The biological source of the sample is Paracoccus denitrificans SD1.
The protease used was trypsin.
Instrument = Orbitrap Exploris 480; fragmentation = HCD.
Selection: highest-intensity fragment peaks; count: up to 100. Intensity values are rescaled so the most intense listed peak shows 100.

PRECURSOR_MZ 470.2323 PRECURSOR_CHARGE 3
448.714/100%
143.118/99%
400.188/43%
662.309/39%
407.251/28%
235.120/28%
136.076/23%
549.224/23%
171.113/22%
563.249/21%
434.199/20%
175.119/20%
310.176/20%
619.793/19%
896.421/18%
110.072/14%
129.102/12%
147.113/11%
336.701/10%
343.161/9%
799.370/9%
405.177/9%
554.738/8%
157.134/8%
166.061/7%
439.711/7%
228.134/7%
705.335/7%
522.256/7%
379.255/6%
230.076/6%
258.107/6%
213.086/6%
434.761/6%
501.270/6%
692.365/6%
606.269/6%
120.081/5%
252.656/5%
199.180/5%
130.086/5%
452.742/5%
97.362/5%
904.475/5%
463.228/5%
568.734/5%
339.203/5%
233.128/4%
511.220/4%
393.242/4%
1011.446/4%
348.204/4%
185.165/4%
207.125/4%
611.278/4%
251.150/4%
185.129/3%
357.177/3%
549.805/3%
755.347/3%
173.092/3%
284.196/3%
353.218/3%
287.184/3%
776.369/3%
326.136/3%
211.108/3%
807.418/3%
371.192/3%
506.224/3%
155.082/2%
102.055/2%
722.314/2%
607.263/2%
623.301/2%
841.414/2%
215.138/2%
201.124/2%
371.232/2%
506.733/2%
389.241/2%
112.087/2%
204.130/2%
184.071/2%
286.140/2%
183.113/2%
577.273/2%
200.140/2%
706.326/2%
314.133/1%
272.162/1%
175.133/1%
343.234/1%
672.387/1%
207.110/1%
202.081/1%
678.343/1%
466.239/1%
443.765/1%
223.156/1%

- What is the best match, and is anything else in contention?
  - GLINDPHLDGSDR, probability 0.99

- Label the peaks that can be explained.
  110.072 -> imm(H), 112.087 -> imm(R-17), 143.118 -> a(2), 171.113 -> b(2), 175.119 -> y(1), 200.140 -> int(IN-28), 202.081 -> int(ND-28), 207.125 -> int(PH-28), 213.086 -> int(DP), 223.156 -> int(HL-28), 228.134 -> int(IN), 230.076 -> int(ND), 235.120 -> int(PH), 251.150 -> int(HL), 284.196 -> b(3), 286.140 -> int(LDG), 343.161 -> int(IND), 348.204 -> int(PHL), 400.188 -> y(7)^2+, 434.199 -> y(4), 439.711 -> y(8)-18^2+, 448.714 -> y(8)^2+, 463.228 -> int(DPHL), 506.224 -> y(9)^2+, 549.224 -> y(5), 554.738 -> y(10)-17^2+, 563.249 -> y(10)^2+, 611.278 -> y(11)-17^2+, 619.793 -> y(11)^2+, 662.309 -> y(6), 799.370 -> y(7), 896.421 -> y(8), 1011.446 -> y(9)